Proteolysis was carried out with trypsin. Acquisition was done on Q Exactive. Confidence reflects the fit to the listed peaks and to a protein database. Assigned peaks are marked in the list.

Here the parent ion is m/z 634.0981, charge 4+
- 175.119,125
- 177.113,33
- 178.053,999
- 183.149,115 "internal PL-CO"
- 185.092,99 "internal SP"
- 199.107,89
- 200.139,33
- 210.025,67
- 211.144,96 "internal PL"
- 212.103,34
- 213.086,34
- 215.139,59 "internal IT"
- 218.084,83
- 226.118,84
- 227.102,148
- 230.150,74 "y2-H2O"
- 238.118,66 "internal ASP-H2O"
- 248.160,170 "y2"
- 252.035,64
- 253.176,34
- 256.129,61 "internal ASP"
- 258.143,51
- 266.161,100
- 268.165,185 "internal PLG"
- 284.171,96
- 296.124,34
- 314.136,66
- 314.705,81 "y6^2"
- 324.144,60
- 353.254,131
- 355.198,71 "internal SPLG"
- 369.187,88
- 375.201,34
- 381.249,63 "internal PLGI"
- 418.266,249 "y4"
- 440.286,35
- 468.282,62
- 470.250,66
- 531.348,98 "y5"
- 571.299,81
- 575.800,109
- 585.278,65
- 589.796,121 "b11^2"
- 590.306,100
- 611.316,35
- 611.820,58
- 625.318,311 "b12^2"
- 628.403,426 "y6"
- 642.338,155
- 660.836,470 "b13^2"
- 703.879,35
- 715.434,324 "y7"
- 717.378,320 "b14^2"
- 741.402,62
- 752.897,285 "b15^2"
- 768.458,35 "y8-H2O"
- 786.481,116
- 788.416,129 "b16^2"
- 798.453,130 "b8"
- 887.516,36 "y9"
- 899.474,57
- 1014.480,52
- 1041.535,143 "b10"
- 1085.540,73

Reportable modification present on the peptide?
No, nothing to report.

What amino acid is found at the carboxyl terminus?
K (lysine).

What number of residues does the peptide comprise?
It contains 26 residues.

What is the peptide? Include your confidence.
LGVGSRLDQDHAALAAATASPLGITK
Chance of being right: 99%